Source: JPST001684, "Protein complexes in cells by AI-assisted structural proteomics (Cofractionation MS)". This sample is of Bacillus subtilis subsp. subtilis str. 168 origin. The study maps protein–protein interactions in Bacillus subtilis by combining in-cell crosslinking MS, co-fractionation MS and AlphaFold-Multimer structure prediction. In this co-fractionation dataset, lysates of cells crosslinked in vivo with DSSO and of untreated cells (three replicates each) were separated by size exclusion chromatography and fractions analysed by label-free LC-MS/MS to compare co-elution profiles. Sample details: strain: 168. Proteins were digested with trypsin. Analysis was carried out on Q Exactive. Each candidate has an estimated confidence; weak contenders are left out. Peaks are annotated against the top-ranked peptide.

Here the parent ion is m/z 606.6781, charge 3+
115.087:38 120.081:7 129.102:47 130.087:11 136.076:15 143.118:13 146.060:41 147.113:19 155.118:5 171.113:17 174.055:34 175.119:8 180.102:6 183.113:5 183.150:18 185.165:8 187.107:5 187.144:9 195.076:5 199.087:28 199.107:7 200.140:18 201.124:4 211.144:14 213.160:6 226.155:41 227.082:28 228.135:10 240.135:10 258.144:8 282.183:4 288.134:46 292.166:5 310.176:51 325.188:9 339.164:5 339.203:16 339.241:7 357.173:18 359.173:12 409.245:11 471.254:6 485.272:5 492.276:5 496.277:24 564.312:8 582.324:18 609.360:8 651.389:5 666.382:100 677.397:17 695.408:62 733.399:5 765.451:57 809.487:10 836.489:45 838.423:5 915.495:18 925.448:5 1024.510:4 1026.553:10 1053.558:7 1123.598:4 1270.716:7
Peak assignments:
- y_1, 147.113
- y_2, 310.176
- y_3, 409.245
- y_4, 496.277
- y_5, 609.360
- y_6, 666.382
- y_7, 765.451
- y_8, 836.489
- y_9, 1026.553
- b_2, 211.144
- b_3, 339.241
- b_7, 695.408
- y_1-H2O, 129.102
- y_1-NH3, 130.087
- y_2-H2O, 292.166
- b_7-H2O, 677.397
- b_7-H2O^2+, 339.203
- a_2, 183.150
- int. AV-CO, 143.118
- int. AV, 171.113
- int. LS-H2O, 183.113
- int. SV, 187.107
- int. PT, 199.107
- int. LS, 201.124
- int. PK, 226.155
- int. AVG, 228.135
- int. GLS-H2O, 240.135
- int. GLS, 258.144
- int. PW(+3.99), 288.134
- int. PW(+3.99)A, 359.173
- int. PKPTGT, 582.324
- immonium Y, 136.076
Likeliest peptide: LPKPTGTPW(+3.99)AVGLSVYK (90%)
Formula: C86H136N20O23; Intensity explained: 66%; Bond coverage: 12 of 16; Source protein: Cell wall-binding protein YqgA (yqgA, P54484); Residues: 110-126; Taxon: Bacillus subtilis; Measured neutral mass: 1817.012 Da